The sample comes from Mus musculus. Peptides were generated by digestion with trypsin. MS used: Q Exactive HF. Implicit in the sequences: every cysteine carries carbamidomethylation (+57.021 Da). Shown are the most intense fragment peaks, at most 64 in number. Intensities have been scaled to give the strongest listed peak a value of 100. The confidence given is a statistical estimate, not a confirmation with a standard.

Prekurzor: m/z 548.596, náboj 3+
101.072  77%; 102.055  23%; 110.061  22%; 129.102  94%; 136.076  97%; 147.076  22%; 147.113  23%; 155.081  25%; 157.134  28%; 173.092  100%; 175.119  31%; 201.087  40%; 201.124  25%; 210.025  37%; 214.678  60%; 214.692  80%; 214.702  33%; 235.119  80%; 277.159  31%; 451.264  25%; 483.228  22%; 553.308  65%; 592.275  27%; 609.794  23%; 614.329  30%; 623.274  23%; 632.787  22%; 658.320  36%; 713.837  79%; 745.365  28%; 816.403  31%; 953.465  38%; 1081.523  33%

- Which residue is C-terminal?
  Arginine, R.

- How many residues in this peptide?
  13 residues long.

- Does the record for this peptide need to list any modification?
  No, none.

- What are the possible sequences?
  1) AEQPHQHAMYYLR | 0.99

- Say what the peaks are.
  [(173.092, "a2"), (136.076, "imm Y"), (235.119, "internal PH"), (713.837, "y11-17(2+)"), (101.072, "imm Q"), (201.087, "b2"), (953.465, "y7"), (658.320, "y10(2+)"), (1081.523, "y8"), (816.403, "y6"), (175.119, "y1"), (614.329, "y4"), (745.365, "y5"), (451.264, "y3"), (102.055, "imm E"), (609.794, "y9(2+)")]

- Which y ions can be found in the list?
  y1, y3, y4, y5, y6, y7, y8, y9 and y10.

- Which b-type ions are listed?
  b2.